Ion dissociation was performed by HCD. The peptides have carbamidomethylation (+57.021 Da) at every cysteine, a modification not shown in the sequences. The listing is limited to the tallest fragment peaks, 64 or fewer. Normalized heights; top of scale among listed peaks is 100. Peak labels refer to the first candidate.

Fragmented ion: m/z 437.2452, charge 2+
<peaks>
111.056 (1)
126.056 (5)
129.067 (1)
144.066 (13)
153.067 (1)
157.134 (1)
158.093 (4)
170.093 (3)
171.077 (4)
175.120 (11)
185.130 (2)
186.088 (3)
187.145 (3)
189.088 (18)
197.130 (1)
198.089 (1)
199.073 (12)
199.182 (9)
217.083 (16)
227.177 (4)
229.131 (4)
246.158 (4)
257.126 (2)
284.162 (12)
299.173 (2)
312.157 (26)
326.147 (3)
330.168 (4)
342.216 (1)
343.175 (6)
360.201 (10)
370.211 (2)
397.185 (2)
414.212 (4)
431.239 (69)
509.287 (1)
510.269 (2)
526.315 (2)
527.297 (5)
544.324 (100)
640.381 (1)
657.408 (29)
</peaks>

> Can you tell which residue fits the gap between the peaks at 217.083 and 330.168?
The interval measures 113.085 and matches leucine or isoleucine (L/I), residue mass 113.084.

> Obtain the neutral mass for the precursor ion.
872.476 Da, which is the difference m/z − 1.00728 multiplied by 2.

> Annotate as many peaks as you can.
LA-CO internal 157.134
y1-NH3 158.093
y1 175.120
LA internal 185.130
AN internal 186.088
a2 189.088
b2-H2O 199.073
IL-CO internal 199.182
b2 217.083
IL internal 227.177
y2-NH3 229.131
y2 246.158
ANA internal 257.126
LAN internal 299.173
b3-H2O 312.157
b3 330.168
y3-NH3 343.175
y3 360.201
LANA internal 370.211
y4-NH3 414.212
y4 431.239
y5-NH3 527.297
y5 544.324
y6-NH3 640.381
y6 657.408

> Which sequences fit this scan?
DTILANAR (0.99)

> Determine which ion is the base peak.
That peak, m/z 544.324, is y5: the last 5 residues (LANAR), charge 1+.

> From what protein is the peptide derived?
Glucosamine-6-phosphate deaminase 1 (GNPDA1, P46926), residues 165 to 172.

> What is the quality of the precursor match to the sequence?
Calculation gives m/z 437.2431, hence an error of +4.9 ppm.